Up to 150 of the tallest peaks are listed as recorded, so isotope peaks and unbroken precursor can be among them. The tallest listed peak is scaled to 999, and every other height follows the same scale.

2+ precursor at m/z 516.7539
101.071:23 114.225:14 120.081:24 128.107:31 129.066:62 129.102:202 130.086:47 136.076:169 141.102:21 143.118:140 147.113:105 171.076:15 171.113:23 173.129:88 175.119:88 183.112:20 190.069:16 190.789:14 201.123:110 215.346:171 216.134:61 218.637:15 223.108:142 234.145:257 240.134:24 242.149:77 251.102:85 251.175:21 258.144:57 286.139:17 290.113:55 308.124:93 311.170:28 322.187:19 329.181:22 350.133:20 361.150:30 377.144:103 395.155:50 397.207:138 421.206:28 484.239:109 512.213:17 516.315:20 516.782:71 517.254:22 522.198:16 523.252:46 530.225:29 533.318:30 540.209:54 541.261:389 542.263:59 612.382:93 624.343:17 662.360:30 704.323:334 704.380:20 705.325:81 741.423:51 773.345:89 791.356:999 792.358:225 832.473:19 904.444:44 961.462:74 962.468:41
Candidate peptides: {"AGISYGSYSK": "secure, 99%"}
PTMs: none | Molecular formula: C46H69N11O16 | Monoisotopic mass: 1031.4924 Da | Bond coverage: 9 of 9
Peak annotations: [(147.113, "y1+"), (234.145, "y2+"), (397.207, "y3+"), (484.239, "y4+"), (541.261, "y5+"), (704.323, "y6+"), (791.356, "y7+"), (904.444, "y8+"), (961.462, "y9+"), (129.066, "b2+"), (242.149, "b3+"), (329.181, "b4+"), (129.102, "y1-H2O+"), (130.086, "y1-NH3+"), (216.134, "y2-H2O+"), (523.252, "y5-H2O+"), (773.345, "y7-H2O+"), (311.170, "b4-H2O+"), (101.071, "a2+"), (143.118, "internal-GI-CO"), (171.113, "internal-GI"), (173.129, "internal-IS-CO"), (183.112, "internal-IS-H2O"), (201.123, "internal-IS"), (223.108, "internal-SY-CO"), (240.134, "internal-GIS-H2O"), (251.102, "internal-SY"), (258.144, "internal-GIS"), (290.113, "internal-SYG-H2O"), (308.124, "internal-SYG"), (395.155, "internal-SYGS"), (421.206, "internal-GISY"), (136.076, "imm. Y"), (542.263, "y5+ isotope"), (705.325, "y6+ isotope"), (792.358, "y7+ isotope"), (962.468, "y9+ isotope")]

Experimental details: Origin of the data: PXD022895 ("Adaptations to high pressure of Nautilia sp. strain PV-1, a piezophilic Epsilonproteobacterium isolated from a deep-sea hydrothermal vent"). The specimen is from Nautilia sp. PV-1. Recorded for this sample: strain: PV-1; material: cells; genome: NZ_CP026530. Cleaved with trypsin. Tandem mass spectra were obtained on Q Exactive HF.